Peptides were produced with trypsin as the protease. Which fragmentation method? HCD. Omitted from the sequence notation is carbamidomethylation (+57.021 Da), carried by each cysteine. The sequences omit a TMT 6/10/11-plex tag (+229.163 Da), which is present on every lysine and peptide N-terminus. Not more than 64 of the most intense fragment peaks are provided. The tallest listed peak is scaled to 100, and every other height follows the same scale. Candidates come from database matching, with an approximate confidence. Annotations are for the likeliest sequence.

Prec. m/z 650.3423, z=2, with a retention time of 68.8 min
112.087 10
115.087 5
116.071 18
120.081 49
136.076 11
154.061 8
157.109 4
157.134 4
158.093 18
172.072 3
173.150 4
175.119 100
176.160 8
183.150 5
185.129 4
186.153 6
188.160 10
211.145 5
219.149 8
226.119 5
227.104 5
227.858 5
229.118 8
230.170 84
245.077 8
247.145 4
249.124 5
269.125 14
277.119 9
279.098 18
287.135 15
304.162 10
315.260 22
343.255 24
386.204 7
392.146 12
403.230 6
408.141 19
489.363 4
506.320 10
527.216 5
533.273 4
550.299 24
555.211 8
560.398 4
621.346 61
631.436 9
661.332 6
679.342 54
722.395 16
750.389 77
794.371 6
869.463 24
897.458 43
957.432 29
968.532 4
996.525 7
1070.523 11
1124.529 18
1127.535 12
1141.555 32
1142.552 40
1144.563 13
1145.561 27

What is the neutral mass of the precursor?
The value is 1298.670 Da, the product of (m/z − 1.00728) and 2.

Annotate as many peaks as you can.
m/z 175.119: y1+ +R
m/z 304.162: y2+ +E
m/z 403.230: y3+ +V
m/z 550.299: y4+ +F
m/z 679.342: y5+ +E
m/z 794.371: y6+ +D
m/z 957.432: y7+ +Y
m/z 343.255: b1+ +I
m/z 506.320: b2+ +Y
m/z 621.346: b3+ +D
m/z 750.389: b4+ +E
m/z 897.458: b5+ +F
m/z 996.525: b6+ +V
m/z 157.109: y1-H2O+
m/z 158.093: y1-NH3+
m/z 287.135: y2-NH3+
m/z 386.204: y3-NH3+
m/z 533.273: y4-NH3+
m/z 661.332: y5-H2O+
m/z 315.260: a1+
m/z 722.395: a4+
m/z 869.463: a5+
m/z 968.532: a6+
m/z 219.149: internal FV-CO
m/z 229.118: internal VE
m/z 245.077: internal DE
m/z 247.145: internal FV
m/z 249.124: internal EF-CO
m/z 277.119: internal EF
m/z 279.098: internal YD
m/z 392.146: internal DEF
m/z 408.141: internal YDE
m/z 555.211: internal YDEF
m/z 112.087: imm(R-NH3)
m/z 120.081: imm(F)
m/z 136.076: imm(Y)
m/z 230.170: whole tag

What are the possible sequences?
IYDEFVER
Chance of being right: 99%

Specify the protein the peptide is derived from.
aldehyde dehydrogenase (NAD(+)) (Q4QPQ0), residues 376 to 383; number of other genes with the same peptide: 1.

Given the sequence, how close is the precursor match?
theoretical_mz=650.3428; error=-0.7 ppm.

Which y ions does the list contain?
y1, y2, y3, y4, y5, y6 and y7.